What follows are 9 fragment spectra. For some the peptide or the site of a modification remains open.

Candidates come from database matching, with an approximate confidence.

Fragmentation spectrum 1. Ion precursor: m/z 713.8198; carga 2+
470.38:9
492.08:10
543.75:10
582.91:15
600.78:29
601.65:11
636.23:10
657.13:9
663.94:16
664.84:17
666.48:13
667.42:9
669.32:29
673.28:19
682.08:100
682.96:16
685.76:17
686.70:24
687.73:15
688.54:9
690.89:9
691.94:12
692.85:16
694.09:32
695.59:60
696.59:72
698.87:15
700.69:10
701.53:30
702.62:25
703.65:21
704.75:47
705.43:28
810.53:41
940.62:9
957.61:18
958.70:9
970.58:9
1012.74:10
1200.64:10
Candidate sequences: {"LLDQM[Oxidation]GSGM[Oxidation]DTAR": "90%"}
From protein: t-SNARE coiled-coil homology domain-containing protein (SELMODRAFT_147316, D8REG1) | Protein's organism: Selaginella moellendorffii
Fragment matches:
704.75  parent-H2O^2+
810.53  y8
957.61  y9
666.48  y6
1200.64  y11
958.70  y9 13C
470.38  b4

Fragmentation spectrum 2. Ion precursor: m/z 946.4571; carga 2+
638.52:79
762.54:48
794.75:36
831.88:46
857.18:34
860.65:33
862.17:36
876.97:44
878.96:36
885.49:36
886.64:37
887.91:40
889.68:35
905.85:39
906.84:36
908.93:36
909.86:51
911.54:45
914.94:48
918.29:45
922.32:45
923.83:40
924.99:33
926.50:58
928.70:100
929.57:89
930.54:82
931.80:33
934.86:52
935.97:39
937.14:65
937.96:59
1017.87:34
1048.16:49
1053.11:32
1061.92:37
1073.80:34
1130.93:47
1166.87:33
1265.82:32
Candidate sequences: {"SLFTYEELEAATAGFSR": "60%"}
Fragment matches:
638.52  y6

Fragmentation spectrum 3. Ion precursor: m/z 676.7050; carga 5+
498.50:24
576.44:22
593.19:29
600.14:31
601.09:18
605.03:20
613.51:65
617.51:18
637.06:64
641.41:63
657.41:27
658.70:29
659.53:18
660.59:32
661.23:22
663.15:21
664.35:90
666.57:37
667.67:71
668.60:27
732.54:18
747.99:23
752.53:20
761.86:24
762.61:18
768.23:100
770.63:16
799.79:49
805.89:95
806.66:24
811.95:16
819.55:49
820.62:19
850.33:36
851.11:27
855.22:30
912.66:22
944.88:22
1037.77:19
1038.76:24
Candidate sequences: {"HEAGHNWGSSHYEGGGRPEGPTIM[Oxidation]SDNQLSR": "90%"}
Fragment matches:
819.55  y7
850.33  y24^3+
1038.76  y29^3+
820.62  y7 13C
617.51  y5
732.54  y6 or y13^2+

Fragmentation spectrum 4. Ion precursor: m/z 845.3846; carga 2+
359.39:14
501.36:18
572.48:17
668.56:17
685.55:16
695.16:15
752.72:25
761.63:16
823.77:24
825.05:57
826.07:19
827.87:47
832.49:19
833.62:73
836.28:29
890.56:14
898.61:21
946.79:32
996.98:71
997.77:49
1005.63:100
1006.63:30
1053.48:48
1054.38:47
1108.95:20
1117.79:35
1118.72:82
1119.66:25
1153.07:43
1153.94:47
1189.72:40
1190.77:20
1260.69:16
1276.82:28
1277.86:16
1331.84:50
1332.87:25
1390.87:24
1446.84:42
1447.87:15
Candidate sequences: {"DALNSAIDEEMAADPK": "99%"}
Fragment matches:
1005.63  y9
1118.72  y10
1331.84  b13
1446.84  b14
1189.72  y11
1006.63  y9 13C
1276.82  y12
752.72  y14^2+
1119.66  y10 13C
1332.87  b13 13C
1390.87  y13
1190.77  y11 13C
501.36  b5 or y5
572.48  b6
668.56  b7-NH3
1260.69  b12
761.63  y7
685.55  b7
1277.86  y12 13C
1447.87  b14 13C
890.56  y8
359.39  y3

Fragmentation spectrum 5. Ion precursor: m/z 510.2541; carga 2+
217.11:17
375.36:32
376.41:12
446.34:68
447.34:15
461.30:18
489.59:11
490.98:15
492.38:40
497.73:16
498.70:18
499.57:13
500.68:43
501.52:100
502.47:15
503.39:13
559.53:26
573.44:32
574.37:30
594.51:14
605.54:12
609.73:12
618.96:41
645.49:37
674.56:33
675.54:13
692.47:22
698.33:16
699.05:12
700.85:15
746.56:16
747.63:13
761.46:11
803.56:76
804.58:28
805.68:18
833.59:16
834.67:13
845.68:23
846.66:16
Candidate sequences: {"TDEDLASLR": "99%"}
Fragment matches:
501.52  parent-H2O^2+
803.56  y7
446.34  y4
645.49  b6
674.56  y6
375.36  y3
804.58  y7 13C
559.53  y5
461.30  b4
217.11  b2
447.34  y4 13C
675.54  y6 13C
376.41  y3 13C

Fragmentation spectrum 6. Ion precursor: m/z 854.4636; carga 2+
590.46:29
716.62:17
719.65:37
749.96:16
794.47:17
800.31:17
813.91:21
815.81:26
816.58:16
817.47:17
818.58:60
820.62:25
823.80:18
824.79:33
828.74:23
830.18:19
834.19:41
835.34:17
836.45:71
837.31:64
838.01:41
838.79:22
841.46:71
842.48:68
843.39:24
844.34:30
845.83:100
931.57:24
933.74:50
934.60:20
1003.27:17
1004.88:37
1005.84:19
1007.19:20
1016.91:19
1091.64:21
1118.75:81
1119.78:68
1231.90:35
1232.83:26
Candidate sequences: {"LYTVLNADVETTLQK": "99%"}
Fragment matches:
845.83  parent-H2O^2+
1118.75  y10
1119.78  y10 13C
818.58  y7
933.74  y8
1004.88  y9
719.65  y6
1231.90  y11
590.46  y5 or b5
1232.83  y11 13C
934.60  y8 13C
1005.84  y9 13C
716.62  y13^2+

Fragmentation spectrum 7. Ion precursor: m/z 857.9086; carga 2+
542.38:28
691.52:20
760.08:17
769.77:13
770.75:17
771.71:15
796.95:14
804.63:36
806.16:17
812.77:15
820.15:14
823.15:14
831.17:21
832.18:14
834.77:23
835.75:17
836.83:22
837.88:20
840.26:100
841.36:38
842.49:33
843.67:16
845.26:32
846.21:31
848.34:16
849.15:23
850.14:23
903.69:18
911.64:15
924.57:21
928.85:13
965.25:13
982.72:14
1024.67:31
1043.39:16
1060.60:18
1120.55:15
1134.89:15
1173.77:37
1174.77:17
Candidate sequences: {"DALFMAYVIQDGESR": "60%"}
Fragment matches:
804.63  y7
1024.67  b9
849.15  parent-H2O^2+
691.52  y6
903.69  y8
911.64  b8
1134.89  b10-H2O

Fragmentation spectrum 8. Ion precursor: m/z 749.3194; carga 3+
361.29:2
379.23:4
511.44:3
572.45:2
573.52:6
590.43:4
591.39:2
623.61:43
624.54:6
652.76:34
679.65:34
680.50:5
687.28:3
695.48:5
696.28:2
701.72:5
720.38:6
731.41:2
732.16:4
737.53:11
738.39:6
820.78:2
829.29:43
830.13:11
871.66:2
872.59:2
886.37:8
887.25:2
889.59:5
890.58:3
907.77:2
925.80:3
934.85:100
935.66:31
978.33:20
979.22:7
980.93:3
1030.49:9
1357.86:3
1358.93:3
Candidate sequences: {"SGFSPNPSDPDYDHFSSFSR": "90%"}
Fragment matches:
934.85  y16^2+
829.29  y14^2+
623.61  y16^3+
652.76  y17^3+
679.65  y11^2+
978.33  y17^2+
886.37  y15^2+
889.59  b9
701.72  y18^3+
379.23  b4
590.43  b6
890.58  b9 13C
1357.86  y11
687.28  b7
361.29  b4-H2O
572.45  b6-H2O
591.39  b6 13C

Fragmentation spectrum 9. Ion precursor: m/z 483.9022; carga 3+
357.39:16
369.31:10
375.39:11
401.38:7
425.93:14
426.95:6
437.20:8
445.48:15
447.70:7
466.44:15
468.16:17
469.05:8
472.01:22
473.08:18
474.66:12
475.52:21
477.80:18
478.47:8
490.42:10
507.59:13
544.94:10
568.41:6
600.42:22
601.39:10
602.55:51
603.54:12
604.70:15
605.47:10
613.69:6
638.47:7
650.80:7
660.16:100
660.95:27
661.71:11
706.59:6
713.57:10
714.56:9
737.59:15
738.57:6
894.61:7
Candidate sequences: {"MDDLKDELDSLR": "99%"}
Fragment matches:
660.16  y11^2+
602.55  y10^2+
472.01  b8-H2O^2+
475.52  b4
357.39  y3-H2O
375.39  y3
544.94  y9^2+
490.42  y4
638.47  b11^2+

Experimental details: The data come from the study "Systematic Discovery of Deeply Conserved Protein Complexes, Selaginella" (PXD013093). The sample comes from Selaginella moellendorffii. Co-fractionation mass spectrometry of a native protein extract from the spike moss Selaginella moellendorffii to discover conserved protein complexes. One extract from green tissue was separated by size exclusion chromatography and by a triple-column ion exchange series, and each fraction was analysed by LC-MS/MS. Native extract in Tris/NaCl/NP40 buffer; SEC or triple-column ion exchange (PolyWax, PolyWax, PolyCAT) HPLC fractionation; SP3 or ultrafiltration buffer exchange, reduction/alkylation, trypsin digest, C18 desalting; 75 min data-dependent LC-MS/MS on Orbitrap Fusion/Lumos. Proteins were proteolysed with trypsin. The instrument was Orbitrap Fusion Lumos. Fragment tolerance: 0.5 m/z.